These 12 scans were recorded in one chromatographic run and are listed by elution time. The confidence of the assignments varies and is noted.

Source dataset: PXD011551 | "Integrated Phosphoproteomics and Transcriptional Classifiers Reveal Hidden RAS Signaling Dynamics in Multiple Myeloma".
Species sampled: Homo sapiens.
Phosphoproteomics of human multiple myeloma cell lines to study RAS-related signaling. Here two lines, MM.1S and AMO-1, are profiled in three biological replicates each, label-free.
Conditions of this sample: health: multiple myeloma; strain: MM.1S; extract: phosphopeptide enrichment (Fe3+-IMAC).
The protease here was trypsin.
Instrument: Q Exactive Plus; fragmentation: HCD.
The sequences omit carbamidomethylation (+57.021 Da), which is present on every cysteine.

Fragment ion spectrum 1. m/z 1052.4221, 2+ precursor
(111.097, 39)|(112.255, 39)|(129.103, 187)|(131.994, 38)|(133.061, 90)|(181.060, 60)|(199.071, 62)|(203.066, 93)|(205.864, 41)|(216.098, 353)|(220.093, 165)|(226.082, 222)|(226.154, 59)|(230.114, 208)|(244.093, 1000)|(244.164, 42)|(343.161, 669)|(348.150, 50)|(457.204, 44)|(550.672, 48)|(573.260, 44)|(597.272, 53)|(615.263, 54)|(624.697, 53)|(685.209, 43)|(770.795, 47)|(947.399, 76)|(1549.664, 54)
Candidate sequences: {"NEVNGTSEDIKS(ph)EGDTQSN": 0.55, "NEVNGTS(ph)EDIKSEGDTQSN": 0.15, "NEVNGTSEDIKSEGDT(ph)QSN": 0.10, "NEVNGT(ph)SEDIKSEGDTQSN": 0.05}
Same sequence; the site is what is uncertain.
Precursor neutral mass: 2102.830 Da
Peak annotations (first sequence): y1 at 133.061 | y2 at 220.093 | y3 at 348.150 | b2 at 244.093 | b3 at 343.161 | b4 at 457.204 | y2-NH3 at 203.066 | y9-H3PO4 at 947.399 | y15-H3PO4 at 1549.664 | b2-H2O at 226.082 | a2 at 216.098 | int TQ at 230.114

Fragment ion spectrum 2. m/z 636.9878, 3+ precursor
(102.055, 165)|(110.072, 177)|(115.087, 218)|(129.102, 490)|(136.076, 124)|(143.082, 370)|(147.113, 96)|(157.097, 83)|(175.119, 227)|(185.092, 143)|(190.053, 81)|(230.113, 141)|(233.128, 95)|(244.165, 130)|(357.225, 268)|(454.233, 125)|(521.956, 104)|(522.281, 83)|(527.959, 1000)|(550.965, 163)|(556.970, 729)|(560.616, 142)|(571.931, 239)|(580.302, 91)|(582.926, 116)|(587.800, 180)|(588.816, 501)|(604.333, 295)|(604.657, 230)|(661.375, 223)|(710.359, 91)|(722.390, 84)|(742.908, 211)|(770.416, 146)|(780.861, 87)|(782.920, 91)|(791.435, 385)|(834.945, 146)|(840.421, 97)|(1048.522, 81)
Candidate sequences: {"AASPYSQRPAS(ph)PTAIRR": 0.80, "AASPYS(ph)QRPASPTAIRR": 0.05}
Same sequence; the site is what is uncertain.
Precursor neutral mass: 1907.942 Da
Peak annotations (first sequence): y1 at 175.119 | y6²⁺ at 357.225 | y9 at 1048.522 | y12²⁺ at 710.359 | y14²⁺ at 840.421 | y14³⁺ at 560.616 | b2 at 143.082 | b3 at 230.113 | y12-H3PO4²⁺ at 661.375 | y13-H3PO4²⁺ at 742.908 | y14-H3PO4²⁺ at 791.435 | y15-H3PO4²⁺ at 834.945 | b15-H2O²⁺ at 780.861 | a2 at 115.087 | p-H3PO4³⁺ at 604.333 | imm. Y at 136.076

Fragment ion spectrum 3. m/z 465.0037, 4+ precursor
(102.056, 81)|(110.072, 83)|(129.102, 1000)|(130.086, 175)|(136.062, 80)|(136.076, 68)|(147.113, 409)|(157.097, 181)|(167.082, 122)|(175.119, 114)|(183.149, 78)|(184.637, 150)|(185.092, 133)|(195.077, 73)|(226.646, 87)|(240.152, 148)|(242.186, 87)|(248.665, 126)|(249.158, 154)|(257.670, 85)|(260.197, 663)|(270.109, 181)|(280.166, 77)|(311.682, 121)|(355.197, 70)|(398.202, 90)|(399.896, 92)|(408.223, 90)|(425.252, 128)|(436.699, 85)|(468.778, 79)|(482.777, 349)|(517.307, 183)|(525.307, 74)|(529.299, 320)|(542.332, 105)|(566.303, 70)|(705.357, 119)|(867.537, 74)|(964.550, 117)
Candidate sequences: {"KKGVEPSPS(ph)PIKPGDIK": 0.98}
Elemental formula: C80H138N21O27P | Monoisotopic mass: 1855.9809 Da | Bond coverage: 7 of 16 | Precursor neutral mass: 1855.986 Da
Peak annotations: y1 at 147.113 | y2 at 260.197 | y5 at 529.299 | y8 at 867.537 | y10²⁺ at 566.303 | b2²⁺ at 129.102 | b5 at 542.332 | y1-NH3 at 130.086 | y2-H2O at 242.186 | y9-H3PO4²⁺ at 468.778 | y10-H3PO4²⁺ at 517.307 | b5-NH3 at 525.307 | b6-NH3²⁺ at 311.682 | b7-NH3²⁺ at 355.197 | int GV at 157.097 | int PS-H2O at 167.082 | int PS at 185.092 | int PGD at 270.109 | int KPGD at 398.202 | imm. E at 102.056

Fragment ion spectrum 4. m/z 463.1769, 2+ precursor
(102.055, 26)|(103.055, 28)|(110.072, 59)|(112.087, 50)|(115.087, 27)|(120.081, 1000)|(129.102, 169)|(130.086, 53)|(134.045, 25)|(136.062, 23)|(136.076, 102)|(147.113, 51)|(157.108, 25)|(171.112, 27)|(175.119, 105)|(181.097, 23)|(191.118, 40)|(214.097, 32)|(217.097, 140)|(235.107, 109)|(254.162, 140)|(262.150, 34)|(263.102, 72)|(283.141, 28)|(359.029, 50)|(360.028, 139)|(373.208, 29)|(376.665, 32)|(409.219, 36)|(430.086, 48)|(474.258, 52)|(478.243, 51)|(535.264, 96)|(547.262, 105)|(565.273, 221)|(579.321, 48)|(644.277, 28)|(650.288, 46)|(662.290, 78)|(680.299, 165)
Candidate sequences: {"FDSS(ph)FSR": 0.90, "FDS(ph)SFSR": 0.05}
Same sequence; the site is what is uncertain.
Elemental formula: C37H53N10O16P | Monoisotopic mass: 924.3379 Da | Bond coverage: 4 of 6 | Precursor neutral mass: 924.339 Da
Peak annotations (first sequence): y1 at 175.119 | y2 at 262.150 | y3 at 409.219 | b2 at 263.102 | y1-H2O at 157.108 | y4-H3PO4 at 478.243 | y5-H3PO4 at 565.273 | y5-H3PO4²⁺ at 283.141 | y6-H3PO4 at 680.299 | a2 at 235.107 | imm. R-NH3 at 112.087 | imm. F at 120.081

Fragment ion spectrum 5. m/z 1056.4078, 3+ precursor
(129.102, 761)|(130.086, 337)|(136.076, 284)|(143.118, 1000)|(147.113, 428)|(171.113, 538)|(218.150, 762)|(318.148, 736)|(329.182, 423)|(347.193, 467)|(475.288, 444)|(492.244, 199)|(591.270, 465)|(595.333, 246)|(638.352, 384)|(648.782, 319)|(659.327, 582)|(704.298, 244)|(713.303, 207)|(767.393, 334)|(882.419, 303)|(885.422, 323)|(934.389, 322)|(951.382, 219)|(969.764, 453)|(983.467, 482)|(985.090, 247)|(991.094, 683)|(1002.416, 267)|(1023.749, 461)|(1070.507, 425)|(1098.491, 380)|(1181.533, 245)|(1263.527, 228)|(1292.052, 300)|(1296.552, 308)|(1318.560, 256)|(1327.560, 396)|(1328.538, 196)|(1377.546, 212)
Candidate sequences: {"GLM(ox)AGGRPEGQYS(ph)EDEDT(ph)DTDEYKEAK": 0.90, "GLM(ox)AGGRPEGQY(ph)SEDEDT(ph)DTDEYKEAK": 0.10}
Same sequence; the site is what is uncertain.
Elemental formula: C123H189N33O59P2S | Monoisotopic mass: 3166.1999 Da | Bond coverage: 14 of 26 | Precursor neutral mass: 3166.202 Da
Peak annotations (first sequence): y1 at 147.113 | y2 at 218.150 | y3 at 347.193 | y4 at 475.288 | y5 at 638.352 | y6 at 767.393 | y7 at 882.419 | y8 at 983.467 | y9 at 1098.491 | b2 at 171.113 | b3 at 318.148 | b7 at 659.327 | b9 at 885.422 | b11 at 1070.507 | y1-H2O at 129.102 | y1-NH3 at 130.086 | y3-H2O at 329.182 | y10-H3PO4 at 1181.533 | y10-H3PO4²⁺ at 591.270 | y11-H3PO4 at 1296.552 | y11-H3PO4²⁺ at 648.782 | y12-H3PO4²⁺ at 713.303 | b7-CH4SO at 595.333 | a2 at 143.118 | p-H3PO4³⁺ at 1023.749 | int YKEA at 492.244 | imm. Y at 136.076

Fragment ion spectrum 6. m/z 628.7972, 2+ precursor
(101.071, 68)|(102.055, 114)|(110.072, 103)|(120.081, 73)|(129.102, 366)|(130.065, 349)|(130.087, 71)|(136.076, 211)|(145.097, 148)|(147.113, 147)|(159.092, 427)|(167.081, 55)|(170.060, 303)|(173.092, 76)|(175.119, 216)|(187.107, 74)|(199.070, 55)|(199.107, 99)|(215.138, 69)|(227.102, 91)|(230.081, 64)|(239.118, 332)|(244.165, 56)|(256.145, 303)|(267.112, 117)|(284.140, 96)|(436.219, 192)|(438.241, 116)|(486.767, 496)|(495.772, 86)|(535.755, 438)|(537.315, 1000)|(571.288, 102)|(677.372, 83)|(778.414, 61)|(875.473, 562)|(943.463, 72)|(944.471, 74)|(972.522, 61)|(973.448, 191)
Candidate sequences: {"WPPTAS(ph)PPPAR": 0.95}
Elemental formula: C55H82N15O17P | Monoisotopic mass: 1255.5751 Da | Bond coverage: 4 of 10 | Precursor neutral mass: 1255.580 Da
Peak annotations: y1 at 175.119 | y5 at 537.315 | y9 at 973.448 | y10²⁺ at 535.755 | b2 at 284.140 | y7-H3PO4 at 677.372 | y8-H3PO4 at 778.414 | y9-H3PO4 at 875.473 | y9-H3PO4²⁺ at 438.241 | y10-H3PO4 at 972.522 | y10-H3PO4²⁺ at 486.767 | a2 at 256.145 | int TA-CO at 145.097 | int TA at 173.092 | int PT at 199.107 | imm. W at 159.092

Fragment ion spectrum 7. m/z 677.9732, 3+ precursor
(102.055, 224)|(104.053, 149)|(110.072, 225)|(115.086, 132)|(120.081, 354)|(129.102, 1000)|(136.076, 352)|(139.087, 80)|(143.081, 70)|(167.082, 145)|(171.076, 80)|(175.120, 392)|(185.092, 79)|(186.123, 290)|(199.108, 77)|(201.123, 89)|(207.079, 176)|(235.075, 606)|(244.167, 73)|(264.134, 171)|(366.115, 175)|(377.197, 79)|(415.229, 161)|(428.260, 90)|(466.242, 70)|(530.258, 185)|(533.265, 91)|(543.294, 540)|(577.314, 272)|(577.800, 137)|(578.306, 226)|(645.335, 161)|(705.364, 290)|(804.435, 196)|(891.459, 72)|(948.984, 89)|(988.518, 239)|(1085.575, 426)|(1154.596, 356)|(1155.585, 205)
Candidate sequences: {"M(ox)SMTGAGKS(ph)PPSVQSLAMR": 0.90}
Elemental formula: C79H139N24O30PS3 | Monoisotopic mass: 2030.8989 Da | Bond coverage: 10 of 18 | Precursor neutral mass: 2030.898 Da
Peak annotations: y1 at 175.120 | y3 at 377.197 | y5 at 577.314 | y6 at 705.364 | y7 at 804.435 | y8 at 891.459 | y9 at 988.518 | y10 at 1085.575 | y10²⁺ at 543.294 | b2 at 235.075 | b3 at 366.115 | y11-H3PO4 at 1154.596 | y11-H3PO4²⁺ at 577.800 | b2-CH4SO at 171.076 | a2 at 207.079 | int PS-H2O at 167.082 | int PS at 185.092 | int GK at 186.123 | int SL at 201.123 | imm. M at 104.053

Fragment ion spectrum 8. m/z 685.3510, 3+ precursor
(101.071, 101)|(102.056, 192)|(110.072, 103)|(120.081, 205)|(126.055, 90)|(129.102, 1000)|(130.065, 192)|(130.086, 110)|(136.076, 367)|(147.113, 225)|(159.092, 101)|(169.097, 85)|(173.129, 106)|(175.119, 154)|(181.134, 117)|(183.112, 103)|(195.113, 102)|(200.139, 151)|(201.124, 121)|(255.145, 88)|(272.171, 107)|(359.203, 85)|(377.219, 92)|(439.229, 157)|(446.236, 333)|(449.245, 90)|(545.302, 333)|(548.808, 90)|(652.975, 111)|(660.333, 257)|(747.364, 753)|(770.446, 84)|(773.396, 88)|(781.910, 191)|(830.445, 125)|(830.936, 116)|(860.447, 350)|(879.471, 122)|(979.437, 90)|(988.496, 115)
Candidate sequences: {"KAPPPPIS(ph)PTQLSDVSSPR": 0.95}
Elemental formula: C87H145N24O31P | Monoisotopic mass: 2053.0245 Da | Bond coverage: 10 of 18 | Precursor neutral mass: 2053.031 Da
Peak annotations: y1 at 175.119 | y2 at 272.171 | y3 at 359.203 | y4 at 446.236 | y5 at 545.302 | y6 at 660.333 | y7 at 747.364 | y8 at 860.447 | y9 at 988.496 | b2 at 200.139 | y2-NH3 at 255.145 | y15-H3PO4²⁺ at 781.910 | y16-H3PO4²⁺ at 830.445 | b2-NH3 at 183.112 | b4-NH3 at 377.219 | b8-H3PO4 at 770.446 | b11-H3PO4²⁺ at 548.808 | int AP at 169.097 | int LS-CO at 173.129 | int PP at 195.113 | int LS at 201.124 | imm. Q at 101.071

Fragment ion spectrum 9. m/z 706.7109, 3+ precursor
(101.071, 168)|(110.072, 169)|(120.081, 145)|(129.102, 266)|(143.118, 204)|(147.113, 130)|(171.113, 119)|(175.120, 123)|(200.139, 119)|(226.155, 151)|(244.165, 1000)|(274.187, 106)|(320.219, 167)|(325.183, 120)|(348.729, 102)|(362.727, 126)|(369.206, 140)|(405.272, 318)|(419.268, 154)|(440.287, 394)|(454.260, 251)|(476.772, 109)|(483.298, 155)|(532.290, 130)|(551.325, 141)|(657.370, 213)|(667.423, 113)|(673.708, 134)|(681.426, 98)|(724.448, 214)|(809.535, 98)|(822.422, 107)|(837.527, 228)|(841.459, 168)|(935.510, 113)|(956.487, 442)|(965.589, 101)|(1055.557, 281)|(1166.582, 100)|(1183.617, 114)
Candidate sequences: {"RKLS(ph)SIGIQVDCIQPVPK": 0.50, "RKLSS(ph)IGIQVDCIQPVPK": 0.45}
Same sequence; the site is what is uncertain.
Precursor neutral mass: 2117.111 Da
Peak annotations (first sequence): y1 at 147.113 | y2 at 244.165 | y4 at 440.287 | y6 at 681.426 | y7 at 841.459 | y8 at 956.487 | y9 at 1055.557 | y10 at 1183.617 | b7 at 822.422 | b8 at 935.510 | b9²⁺ at 532.290 | y1-H2O at 129.102 | y2-H2O at 226.155 | y5-NH3 at 551.325 | y10-NH3 at 1166.582 | b6-H3PO4 at 667.423 | b7-H3PO4 at 724.448 | b7-H3PO4²⁺ at 362.727 | b8-H3PO4 at 837.527 | b8-H3PO4²⁺ at 419.268 | b9-H3PO4 at 965.589 | b9-H3PO4²⁺ at 483.298 | int IG-CO at 143.118 | int IG at 171.113 | imm. Q at 101.071

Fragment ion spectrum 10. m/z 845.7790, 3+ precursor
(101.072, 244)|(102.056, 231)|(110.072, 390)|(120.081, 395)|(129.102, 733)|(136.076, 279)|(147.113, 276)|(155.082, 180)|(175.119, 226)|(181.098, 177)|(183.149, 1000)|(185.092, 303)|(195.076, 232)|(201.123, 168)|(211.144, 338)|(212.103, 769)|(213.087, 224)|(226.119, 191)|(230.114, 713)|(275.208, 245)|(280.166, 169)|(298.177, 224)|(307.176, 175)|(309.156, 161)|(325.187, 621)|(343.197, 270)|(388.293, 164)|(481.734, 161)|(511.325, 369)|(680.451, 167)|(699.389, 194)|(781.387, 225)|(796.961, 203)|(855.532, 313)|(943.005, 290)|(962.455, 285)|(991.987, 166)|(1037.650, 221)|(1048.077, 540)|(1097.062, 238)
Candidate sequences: {"QTLPISGSQTGSSGVIS(ph)PQELLKK": 0.85}
Elemental formula: C106H184N29O40P | Monoisotopic mass: 2534.2993 Da | Bond coverage: 7 of 23 | Precursor neutral mass: 2534.315 Da
Peak annotations: y1 at 147.113 | y2 at 275.208 | y3 at 388.293 | y7 at 855.532 | y19²⁺ at 991.987 | y21²⁺ at 1097.062 | b2 at 230.114 | b3 at 343.197 | y1-H2O at 129.102 | y19-H3PO4²⁺ at 943.005 | y21-H3PO4²⁺ at 1048.077 | b2-H2O at 212.103 | b2-NH3 at 213.087 | b3-H2O at 325.187 | a1 at 101.072 | int LP-CO at 183.149 | int IS at 201.123 | int LP at 211.144 | int PQ at 226.119 | int PIS-H2O at 280.166 | int PIS at 298.177 | imm. E at 102.056

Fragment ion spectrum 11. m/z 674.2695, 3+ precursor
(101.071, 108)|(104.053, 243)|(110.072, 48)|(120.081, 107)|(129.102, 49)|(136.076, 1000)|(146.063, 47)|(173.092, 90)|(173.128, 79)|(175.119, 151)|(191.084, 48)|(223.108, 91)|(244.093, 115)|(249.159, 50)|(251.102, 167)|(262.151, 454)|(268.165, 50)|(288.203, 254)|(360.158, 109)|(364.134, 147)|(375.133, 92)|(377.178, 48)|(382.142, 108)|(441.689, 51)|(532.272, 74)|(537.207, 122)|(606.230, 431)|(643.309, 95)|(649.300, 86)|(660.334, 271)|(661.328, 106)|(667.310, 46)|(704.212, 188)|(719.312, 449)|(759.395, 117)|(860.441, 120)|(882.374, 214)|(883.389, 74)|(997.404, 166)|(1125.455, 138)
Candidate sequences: {"MSYLTAMGADYLS(ph)CDSR": 0.99}
Elemental formula: C80H126N21O32PS3 | Monoisotopic mass: 2019.7778 Da | Bond coverage: 7 of 16 | Precursor neutral mass: 2019.787 Da
Peak annotations: y1 at 175.119 | y2 at 262.151 | y3 at 377.178 | y4 at 537.207 | y5 at 704.212 | b3 at 382.142 | b6 at 667.310 | y5-H3PO4 at 606.230 | y6-H3PO4 at 719.312 | y7-H3PO4 at 882.374 | y7-H3PO4²⁺ at 441.689 | y8-H3PO4 at 997.404 | y10-H3PO4 at 1125.455 | b3-H2O at 364.134 | b6-H2O at 649.300 | a2 at 191.084 | int TA at 173.092 | int SY-CO at 223.108 | int GAD at 244.093 | int SY at 251.102 | int MGAD at 375.133 | imm. M at 104.053 | imm. Y at 136.076

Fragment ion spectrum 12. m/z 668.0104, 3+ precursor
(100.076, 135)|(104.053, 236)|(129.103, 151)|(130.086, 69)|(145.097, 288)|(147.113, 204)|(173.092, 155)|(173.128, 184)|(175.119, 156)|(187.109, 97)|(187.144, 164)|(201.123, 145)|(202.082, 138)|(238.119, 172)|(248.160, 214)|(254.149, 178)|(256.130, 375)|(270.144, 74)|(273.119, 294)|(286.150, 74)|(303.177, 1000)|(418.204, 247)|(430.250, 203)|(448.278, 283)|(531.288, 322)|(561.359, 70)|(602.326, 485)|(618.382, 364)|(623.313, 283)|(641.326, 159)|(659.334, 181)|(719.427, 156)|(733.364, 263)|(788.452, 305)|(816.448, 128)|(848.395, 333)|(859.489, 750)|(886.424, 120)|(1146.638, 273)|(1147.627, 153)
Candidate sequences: {"ATTLSNAVSSLAS(ph)TGLSLTK": 0.99}
Elemental formula: C81H145N22O34P | Monoisotopic mass: 2001.0031 Da | Bond coverage: 9 of 19 | Precursor neutral mass: 2001.009 Da
Peak annotations: y1 at 147.113 | y2 at 248.160 | y4 at 448.278 | y5 at 561.359 | y6 at 618.382 | y7 at 719.427 | y8 at 886.424 | b2 at 173.092 | b7 at 659.334 | y1-H2O at 129.103 | y1-NH3 at 130.086 | y8-H3PO4 at 788.452 | y9-H3PO4 at 859.489 | y9-H3PO4²⁺ at 430.250 | y12-H3PO4 at 1146.638 | b3-H2O at 256.130 | b7-H2O at 641.326 | a2 at 145.097 | int LS-CO at 173.128 | int VS at 187.109 | int LS at 201.123 | int SN at 202.082 | int SNA at 273.119